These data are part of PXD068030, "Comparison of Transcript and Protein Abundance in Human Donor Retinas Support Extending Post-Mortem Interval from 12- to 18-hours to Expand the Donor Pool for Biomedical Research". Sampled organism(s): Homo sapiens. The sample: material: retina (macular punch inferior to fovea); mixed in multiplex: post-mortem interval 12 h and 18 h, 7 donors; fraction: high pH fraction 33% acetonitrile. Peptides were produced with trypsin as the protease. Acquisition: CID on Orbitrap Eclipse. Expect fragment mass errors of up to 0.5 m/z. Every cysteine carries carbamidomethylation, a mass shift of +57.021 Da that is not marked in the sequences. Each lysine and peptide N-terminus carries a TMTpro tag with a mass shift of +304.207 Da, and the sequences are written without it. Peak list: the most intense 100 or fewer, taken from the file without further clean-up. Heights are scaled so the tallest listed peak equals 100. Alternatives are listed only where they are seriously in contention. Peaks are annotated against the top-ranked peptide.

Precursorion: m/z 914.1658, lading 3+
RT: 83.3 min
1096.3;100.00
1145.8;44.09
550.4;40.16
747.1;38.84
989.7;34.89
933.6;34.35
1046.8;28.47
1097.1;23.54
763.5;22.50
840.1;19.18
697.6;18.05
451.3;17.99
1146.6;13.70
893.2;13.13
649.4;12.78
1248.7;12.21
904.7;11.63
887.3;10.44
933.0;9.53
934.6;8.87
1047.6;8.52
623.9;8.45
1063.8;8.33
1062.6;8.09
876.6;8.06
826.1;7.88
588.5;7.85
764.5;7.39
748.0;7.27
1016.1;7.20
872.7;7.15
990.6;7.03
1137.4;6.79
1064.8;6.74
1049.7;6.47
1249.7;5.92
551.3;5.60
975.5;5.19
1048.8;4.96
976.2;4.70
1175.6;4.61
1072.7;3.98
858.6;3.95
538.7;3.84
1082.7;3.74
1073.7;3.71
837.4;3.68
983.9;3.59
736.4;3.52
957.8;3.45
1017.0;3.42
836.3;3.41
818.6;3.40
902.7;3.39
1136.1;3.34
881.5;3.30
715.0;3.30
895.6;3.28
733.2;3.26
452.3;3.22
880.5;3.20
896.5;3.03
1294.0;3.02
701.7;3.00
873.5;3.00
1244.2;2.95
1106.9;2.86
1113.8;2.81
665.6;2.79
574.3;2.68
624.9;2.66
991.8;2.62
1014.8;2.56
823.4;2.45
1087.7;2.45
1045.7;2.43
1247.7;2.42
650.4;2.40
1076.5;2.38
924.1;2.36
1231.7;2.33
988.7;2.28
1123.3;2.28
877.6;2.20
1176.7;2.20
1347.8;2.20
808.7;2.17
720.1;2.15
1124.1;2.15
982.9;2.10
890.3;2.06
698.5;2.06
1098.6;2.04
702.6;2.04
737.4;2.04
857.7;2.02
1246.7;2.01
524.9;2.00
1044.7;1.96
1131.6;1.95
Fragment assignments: b17++ = 1096.3, b18++ = 1145.8, y2 = 550.4, b11++ = 747.1, b15++ = 989.7, y6 = 933.6, b16++ = 1046.8, y4 = 763.5, b12++ = 840.1, b10++ = 697.6, y1 = 451.3, y3 = 649.4, y8 = 1248.7, b13++ = 904.7, b14++ = 933.0, y6 isotope = 934.6, b9++ = 623.9, y7 = 1062.6, y5 = 876.6, y4 isotope = 764.5, y8 isotope = 1249.7, y2 isotope = 551.3, b8 = 1175.6, y5-H2O = 858.6, b3 = 736.4, y1 isotope = 452.3, b4 = 823.4, y3 isotope = 650.4, b7 = 1076.5, y8-NH3 = 1231.7, y5 isotope = 877.6, b8 isotope = 1176.7, y9 = 1347.8, b3 isotope = 737.4, b9 = 1246.7, y7-H2O = 1044.7
Best hit: YMHSGPVVAM[Oxidation]VWEGLNVVK 0.99
Molecular formula: C113[13C]14H200N26[15N]4O32S2
Precursor mass error: +0.7 ppm
Matched intensity: 65%
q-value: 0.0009
Observed mass: 2739.476 Da
Stretches of unproven order: Y1-H3, G5-V7